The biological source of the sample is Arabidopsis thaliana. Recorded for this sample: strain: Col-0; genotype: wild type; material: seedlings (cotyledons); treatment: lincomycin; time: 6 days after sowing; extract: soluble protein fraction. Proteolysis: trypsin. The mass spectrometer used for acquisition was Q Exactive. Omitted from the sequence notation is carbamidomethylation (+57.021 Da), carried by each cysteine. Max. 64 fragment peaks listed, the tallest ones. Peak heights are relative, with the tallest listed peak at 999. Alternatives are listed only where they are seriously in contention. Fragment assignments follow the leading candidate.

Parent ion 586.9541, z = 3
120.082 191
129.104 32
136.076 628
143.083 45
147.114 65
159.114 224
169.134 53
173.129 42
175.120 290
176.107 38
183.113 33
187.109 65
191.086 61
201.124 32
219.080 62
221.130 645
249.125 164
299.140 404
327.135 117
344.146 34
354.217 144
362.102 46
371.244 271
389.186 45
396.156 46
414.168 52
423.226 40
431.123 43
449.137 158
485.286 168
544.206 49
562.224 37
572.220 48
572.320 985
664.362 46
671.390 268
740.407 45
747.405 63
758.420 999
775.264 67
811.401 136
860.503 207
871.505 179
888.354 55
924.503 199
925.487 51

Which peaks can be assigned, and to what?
{"136.076": "immonium Y", "159.114": "internal SV-CO", "173.129": "internal LS-CO", "175.120": "y1+", "183.113": "internal LS-H2O", "187.109": "internal SV", "191.086": "internal SM-CO", "201.124": "internal LS", "219.080": "internal SM", "299.140": "a2+", "327.135": "b2+", "344.146": "internal DDL", "354.217": "y3-NH3+", "362.102": "internal MDD", "371.244": "y3+", "396.156": "b3-H2O+", "414.168": "b3+", "449.137": "internal SMDD", "485.286": "y4+", "572.320": "y5+", "671.390": "y6+", "740.407": "y7-H2O+", "758.420": "y7+", "775.264": "b6+", "871.505": "y8+", "888.354": "b7+"}

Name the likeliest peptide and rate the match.
YYSMDDLLSVSNPVR (confidence 0.99)

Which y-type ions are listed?
y1, y3, y4, y5, y6, y7 and y8.